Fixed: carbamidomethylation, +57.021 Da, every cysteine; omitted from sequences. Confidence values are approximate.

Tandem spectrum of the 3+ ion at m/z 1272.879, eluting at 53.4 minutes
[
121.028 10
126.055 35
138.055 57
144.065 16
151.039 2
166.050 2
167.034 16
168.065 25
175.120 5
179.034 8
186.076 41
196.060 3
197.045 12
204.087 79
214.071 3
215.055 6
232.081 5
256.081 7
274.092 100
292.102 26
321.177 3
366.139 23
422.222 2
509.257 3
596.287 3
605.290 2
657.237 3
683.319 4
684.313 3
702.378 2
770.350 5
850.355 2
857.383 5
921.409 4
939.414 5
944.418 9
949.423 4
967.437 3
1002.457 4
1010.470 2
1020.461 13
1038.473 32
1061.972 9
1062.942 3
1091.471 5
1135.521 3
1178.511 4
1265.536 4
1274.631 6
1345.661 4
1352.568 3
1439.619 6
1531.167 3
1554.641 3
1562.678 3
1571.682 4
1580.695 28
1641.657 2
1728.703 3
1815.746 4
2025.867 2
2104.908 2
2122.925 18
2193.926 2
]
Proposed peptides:
- VPGTSYSSSTAPPLSSSDSSSSFSSSSSSTSSK and O-linked sugar of composition HexNAc1Hex1NeuAc1 (+656.228 Da), position not fixed by the fragments (90%)
Identified fragments:
* 138.06 = HexNAc fragment
* 144.07 = HexNAc fragment
* 168.07 = HexNAc-2H2O
* 186.08 = HexNAc-H2O
* 204.09 = HexNAc
* 274.09 = NeuAc-H2O
* 292.10 = NeuAc
* 321.18 = y3+
* 366.14 = HexHexNAc
* 422.22 = y4+
* 509.26 = y5+
* 596.29 = y6+
* 605.29 = b6+
* 657.24 = HexHexNAcNeuAc
* 683.32 = y7+
* 770.35 = y8+
* 857.38 = y9+
* 944.42 = y10+
* 949.42 = b10-H2O+
* 967.44 = b10+
* 1010.47 = a11+
* 1020.46 = b11-H2O+
* 1038.47 = b11+
* 1061.97 = y22++
* 1091.47 = y11+
* 1135.52 = b12+
* 1178.51 = y12+
* 1265.54 = y13+
* 1345.66 = b14+
* 1352.57 = y14+
* 1439.62 = y15+
* 1531.17 = y32++
* 1554.64 = y16+
* 1580.70 = Y0++
* 1641.66 = y17+
* 1728.70 = y18+
* 1815.75 = y19+
* 2025.87 = y21+
* 2104.91 = y22-H2O+
* 2122.93 = y22+
* 2193.93 = y23+

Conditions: Sample from Dicentrarchus labrax. Sample conditions: material: blood serum. Proteolysis was carried out with trypsin. Source instrument: Orbitrap Exploris 480.